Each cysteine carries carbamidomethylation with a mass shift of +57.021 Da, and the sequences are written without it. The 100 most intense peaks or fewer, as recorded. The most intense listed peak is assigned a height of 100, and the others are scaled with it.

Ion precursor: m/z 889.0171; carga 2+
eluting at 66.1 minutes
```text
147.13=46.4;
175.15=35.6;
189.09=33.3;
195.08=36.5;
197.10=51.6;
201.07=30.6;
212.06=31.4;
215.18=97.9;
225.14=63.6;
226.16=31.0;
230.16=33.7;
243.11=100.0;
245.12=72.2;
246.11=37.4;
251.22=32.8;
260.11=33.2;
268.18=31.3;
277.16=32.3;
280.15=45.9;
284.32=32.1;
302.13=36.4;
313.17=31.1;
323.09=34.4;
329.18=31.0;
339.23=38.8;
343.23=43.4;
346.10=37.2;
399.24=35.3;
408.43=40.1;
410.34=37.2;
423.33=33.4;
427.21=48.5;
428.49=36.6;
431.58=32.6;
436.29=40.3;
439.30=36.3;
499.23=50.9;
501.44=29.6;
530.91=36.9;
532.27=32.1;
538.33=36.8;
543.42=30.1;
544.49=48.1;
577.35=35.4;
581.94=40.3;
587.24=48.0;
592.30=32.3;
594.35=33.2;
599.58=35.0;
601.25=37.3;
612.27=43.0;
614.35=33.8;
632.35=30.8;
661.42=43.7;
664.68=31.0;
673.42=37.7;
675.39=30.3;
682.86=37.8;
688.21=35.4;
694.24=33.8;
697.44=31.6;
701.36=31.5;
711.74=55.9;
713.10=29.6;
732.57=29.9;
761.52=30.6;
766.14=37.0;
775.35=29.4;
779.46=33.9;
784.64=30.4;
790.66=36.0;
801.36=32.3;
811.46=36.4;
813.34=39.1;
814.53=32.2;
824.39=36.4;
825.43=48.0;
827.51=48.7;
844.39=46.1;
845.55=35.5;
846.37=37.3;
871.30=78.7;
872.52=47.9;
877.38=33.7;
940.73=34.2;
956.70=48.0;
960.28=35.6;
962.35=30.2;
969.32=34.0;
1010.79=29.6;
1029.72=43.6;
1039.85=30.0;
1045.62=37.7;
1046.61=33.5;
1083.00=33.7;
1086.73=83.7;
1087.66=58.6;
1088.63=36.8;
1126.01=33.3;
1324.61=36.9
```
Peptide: ELLTSFGPLKAFNLVK 98%
PTMs: none
Precursor mass error: +0.6 ppm
Bond coverage: 4 of 15
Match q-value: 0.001
Protein match: Splicing factor U2AF 65 kDa subunit (U2af2, P26369)
Location: 277-292
Stretches of unproven order: E1-L2, L3-F6, P8-V15
Labelled peaks: 147.13 -> y1; 1029.72 -> y9; 1086.73 -> y10; 243.11 -> b2; 225.14 -> b2-H2O; 439.30 -> b4-H2O; 215.18 -> a2; 673.42 -> b6-H2O or y6-H2O; 1087.66 -> y10+i

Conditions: Species of origin: Mus musculus. Protease for the digest: trypsin. Fragment tolerance: 0.5 m/z.